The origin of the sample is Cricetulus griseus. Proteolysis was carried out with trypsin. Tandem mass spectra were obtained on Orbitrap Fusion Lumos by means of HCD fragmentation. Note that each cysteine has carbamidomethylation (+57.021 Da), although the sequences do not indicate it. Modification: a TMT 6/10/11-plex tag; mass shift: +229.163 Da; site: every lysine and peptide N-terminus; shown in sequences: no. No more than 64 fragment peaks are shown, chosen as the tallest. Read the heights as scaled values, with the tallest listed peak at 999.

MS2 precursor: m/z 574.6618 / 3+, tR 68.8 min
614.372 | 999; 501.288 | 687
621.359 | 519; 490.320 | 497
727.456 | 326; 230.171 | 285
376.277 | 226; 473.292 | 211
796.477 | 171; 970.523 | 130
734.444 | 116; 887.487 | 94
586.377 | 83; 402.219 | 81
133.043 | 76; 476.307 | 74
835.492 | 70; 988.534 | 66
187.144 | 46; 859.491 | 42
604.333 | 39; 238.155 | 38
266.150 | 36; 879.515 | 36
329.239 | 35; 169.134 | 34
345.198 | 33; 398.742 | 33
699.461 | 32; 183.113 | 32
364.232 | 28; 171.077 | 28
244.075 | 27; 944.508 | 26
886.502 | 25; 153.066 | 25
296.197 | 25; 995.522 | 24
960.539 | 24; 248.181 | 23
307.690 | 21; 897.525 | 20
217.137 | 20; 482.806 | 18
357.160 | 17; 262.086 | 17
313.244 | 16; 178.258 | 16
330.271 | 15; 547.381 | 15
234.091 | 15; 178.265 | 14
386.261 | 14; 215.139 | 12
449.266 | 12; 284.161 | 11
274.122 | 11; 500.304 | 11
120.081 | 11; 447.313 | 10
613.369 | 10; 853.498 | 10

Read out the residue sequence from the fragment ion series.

The precursor m/z of 574.6618 at charge 3+ translates to a neutral mass of 1720.964 Da.

Start at 19.018 (water plus a proton) and follow the y series from the C-terminus:
y1 376.277: +357.259 = K(+229.16)
y2 490.320: +114.043 = N
y3 621.359: +131.039 = M
y4 734.444: +113.085 = L/I
y5 835.492: +101.048 = T
y6 995.522: +160.030 = C(+57.02)
From the end of the y ladder to the whole peptide (MH+): 726.45 = residues left unassigned

The b series is read from the N-terminus and starts from a proton (1.007):
b1 345.198: +344.191 = D with the terminal +229.16
b2 402.219: +57.021 = G
b3 501.288: +99.069 = V
b4 614.372: +113.084 = L/I
b5 727.456: +113.084 = L/I
b6 887.487: +160.031 = C(+57.02)
b7 988.534: +101.047 = T

Record: peptide DGVILCTLMNK, matched; mass 1720.962 Da, calculated. These steps cannot tell L from I.

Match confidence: secure, 99%
Explained peaks:
- 133.043: C(cam) immonium
- 187.144: internal TL-CO
- 215.139: internal TL
- 230.171: tag ion
- 234.091: internal CT-CO
- 244.075: internal CT-H2O
- 262.086: internal CT
- 274.122: internal LC
- 345.198: b1
- 376.277: y1
- 402.219: b2
- 473.292: a3
- 490.320: y2
- 501.288: b3
- 586.377: a4
- 604.333: y3-NH3
- 614.372: b4
- 621.359: y3
- 699.461: a5
- 727.456: b5
- 734.444: y4
- 835.492: y5
- 859.491: a6
- 887.487: b6
- 960.539: a7
- 970.523: b7-H2O
- 988.534: b7
- 995.522: y6